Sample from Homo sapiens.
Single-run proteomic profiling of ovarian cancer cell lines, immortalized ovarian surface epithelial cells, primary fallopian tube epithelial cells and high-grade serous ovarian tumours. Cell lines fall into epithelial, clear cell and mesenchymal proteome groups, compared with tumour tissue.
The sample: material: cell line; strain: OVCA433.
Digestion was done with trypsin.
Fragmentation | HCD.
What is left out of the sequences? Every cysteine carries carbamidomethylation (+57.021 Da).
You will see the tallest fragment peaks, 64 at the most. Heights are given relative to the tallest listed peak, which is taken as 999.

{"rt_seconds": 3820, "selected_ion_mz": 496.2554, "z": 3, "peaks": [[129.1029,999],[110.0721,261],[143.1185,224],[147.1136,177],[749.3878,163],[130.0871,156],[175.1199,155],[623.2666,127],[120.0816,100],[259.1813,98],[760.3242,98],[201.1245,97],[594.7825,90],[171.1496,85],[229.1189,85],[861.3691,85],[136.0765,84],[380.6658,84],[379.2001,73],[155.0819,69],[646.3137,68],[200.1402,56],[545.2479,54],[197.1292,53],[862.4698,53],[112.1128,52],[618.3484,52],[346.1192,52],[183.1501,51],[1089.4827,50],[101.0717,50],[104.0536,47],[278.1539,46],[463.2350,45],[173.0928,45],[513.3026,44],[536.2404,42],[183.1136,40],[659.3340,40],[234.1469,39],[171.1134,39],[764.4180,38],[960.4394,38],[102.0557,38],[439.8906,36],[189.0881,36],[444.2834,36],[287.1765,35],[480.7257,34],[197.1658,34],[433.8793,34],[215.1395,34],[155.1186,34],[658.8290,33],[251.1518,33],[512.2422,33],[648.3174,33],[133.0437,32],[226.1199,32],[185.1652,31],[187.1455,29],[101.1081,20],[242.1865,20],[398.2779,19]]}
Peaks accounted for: immonium Q = 101.07, immonium K = 101.11, immonium E = 102.06, immonium M = 104.05, immonium H = 110.07, y1-18 = 129.10, y1-17 = 130.09, immonium C(cam) = 133.04, a2 = 143.12, y1 = 147.11, b2 = 171.11, y2 = 278.15, int(CGQ) = 346.12, y6(2+) = 380.67, b4 = 398.28, y4 = 463.24, y8(2+) = 480.73, y9-18(2+) = 536.24, y9(2+) = 545.25, y10(2+) = 594.78, y5 = 623.27, y11(2+) = 658.83, y11(2+) isotope = 659.33, y6 = 760.32, y7 = 861.37, y8 = 960.44, y9 = 1089.48
Best match: GLKVEVTHCGQMK
Confidence: 99%
Alternative assignments: n/a
PTMs: only the fixed ones
Elemental formula: C62H107N19O19S2
Intensity explained: 59%
Bond coverage: 10 of 12
Measured neutral mass: 1485.744 Da